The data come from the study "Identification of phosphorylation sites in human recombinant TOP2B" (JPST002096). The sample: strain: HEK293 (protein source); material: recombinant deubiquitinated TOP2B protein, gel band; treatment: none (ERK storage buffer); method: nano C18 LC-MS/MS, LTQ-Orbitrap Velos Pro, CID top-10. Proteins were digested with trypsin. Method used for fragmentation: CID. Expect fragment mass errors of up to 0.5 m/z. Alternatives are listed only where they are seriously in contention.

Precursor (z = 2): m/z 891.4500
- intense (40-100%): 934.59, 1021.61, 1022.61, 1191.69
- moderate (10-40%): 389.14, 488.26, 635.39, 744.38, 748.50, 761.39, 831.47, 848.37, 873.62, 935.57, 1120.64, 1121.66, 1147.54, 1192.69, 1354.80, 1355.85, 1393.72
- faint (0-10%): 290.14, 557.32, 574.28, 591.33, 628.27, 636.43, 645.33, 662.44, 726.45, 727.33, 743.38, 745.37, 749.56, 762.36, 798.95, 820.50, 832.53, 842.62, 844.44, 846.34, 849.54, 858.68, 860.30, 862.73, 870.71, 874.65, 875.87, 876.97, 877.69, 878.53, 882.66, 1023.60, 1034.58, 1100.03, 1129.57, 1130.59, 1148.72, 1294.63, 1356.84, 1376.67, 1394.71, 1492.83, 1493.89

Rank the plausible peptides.
GQNQYAVSGEIFVVDR (confident, 99%)

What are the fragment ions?
290.14,y2
389.14,y3
488.26,y4
574.28,b5-NH3
591.33,b5
635.39,y5
636.43,y5 iso1
645.33,b6-NH3
662.44,b6
743.38,b7-H2O
744.38,b7-NH3
745.37,b7-NH3 iso1
748.50,y6
749.56,y6 iso1
761.39,b7
762.36,b7 iso1
798.95,y14(2+)
820.50,a8
831.47,b8-NH3
832.53,b8-NH3 iso1
848.37,b8
849.54,b8 iso1
877.69,y7
878.53,y7 iso1
882.66,precursor-H2O(2+)
934.59,y8
935.57,y8 iso1
1021.61,y9
1022.61,y9 iso1
1034.58,b10
1120.64,y10
1121.66,y10 iso1
1129.57,b11-H2O
1130.59,b11-NH3
1147.54,b11
1148.72,b11 iso1
1191.69,y11
1192.69,y11 iso1
1294.63,b12
1354.80,y12
1355.85,y12 iso1
1376.67,b13-NH3
1393.72,b13
1394.71,b13 iso1
1492.83,b14
1493.89,b14 iso1

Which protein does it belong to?
DNA topoisomerase 2-beta (TOP2B, Q02880), residues 924 to 939.